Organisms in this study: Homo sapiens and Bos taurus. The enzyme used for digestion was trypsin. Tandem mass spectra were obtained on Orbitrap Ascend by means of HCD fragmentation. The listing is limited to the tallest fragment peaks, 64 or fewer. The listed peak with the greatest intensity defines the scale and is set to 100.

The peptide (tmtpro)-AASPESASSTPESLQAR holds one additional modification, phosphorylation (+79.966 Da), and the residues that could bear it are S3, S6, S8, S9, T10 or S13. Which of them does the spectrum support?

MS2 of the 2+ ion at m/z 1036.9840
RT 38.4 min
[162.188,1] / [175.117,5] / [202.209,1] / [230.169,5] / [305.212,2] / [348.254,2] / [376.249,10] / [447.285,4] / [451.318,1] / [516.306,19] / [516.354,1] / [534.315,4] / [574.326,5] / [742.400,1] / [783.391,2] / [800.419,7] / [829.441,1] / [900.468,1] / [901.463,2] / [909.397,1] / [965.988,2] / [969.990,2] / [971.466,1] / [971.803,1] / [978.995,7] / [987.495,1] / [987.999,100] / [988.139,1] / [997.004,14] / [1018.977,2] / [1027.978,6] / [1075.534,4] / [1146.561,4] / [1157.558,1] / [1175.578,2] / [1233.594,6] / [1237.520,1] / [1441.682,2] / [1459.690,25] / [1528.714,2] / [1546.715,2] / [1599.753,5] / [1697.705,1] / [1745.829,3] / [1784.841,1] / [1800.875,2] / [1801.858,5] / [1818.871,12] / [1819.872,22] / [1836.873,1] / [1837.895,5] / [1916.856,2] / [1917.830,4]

(tmtpro)-AAS(ph)PESASSTPESLQAR, with S3 as the site. Localization to S3 is in line with y12 at 1233.594 and y14 at 1459.690; localization to S6 is not. A modification at S3 accounts for y10 at 1075.534, y12 at 1233.594 and y14 at 1459.690, whereas one at S8 does not. Agreement with y10 at 1075.534, y12 at 1233.594 and y14 at 1459.690 is found for S3 but not for S9.

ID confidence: 0.99
What each peak is:
| m/z | ion |
|---|---|
| 175.12 | y1 +R |
| 574.33 | y5 |
| 800.42 | y7 +PE |
| 901.46 | y8 +T |
| 1075.53 | y10 +SS |
| 1146.56 | y11 +A |
| 1233.59 | y12 +S |
| 1459.69 | y14 +PE |
| 376.25 | b1 +(tmtpro)-A |
| 447.29 | b2 +A |
| 783.39 | y7-NH3 |
| 971.47 | y9-NH3 |
| 1441.68 | y14-H2O |
| 1528.71 | y15-H3PO4 |
| 1599.75 | y16-H3PO4 |
| 516.31 | b3-H3PO4 |
| 742.40 | b5-H3PO4 |
| 909.40 | b6-H2O |
| 900.47 | b7-H3PO4 |
| 987.50 | b8-H3PO4 |
| 1175.58 | b10-H3PO4 |
| 1800.88 | b16-H3PO4 |
| 348.25 | a1 |
| 988.00 | precursor-H3PO4++ |
| 1027.98 | precursor-H2O++ |
| 305.21 | tag ion |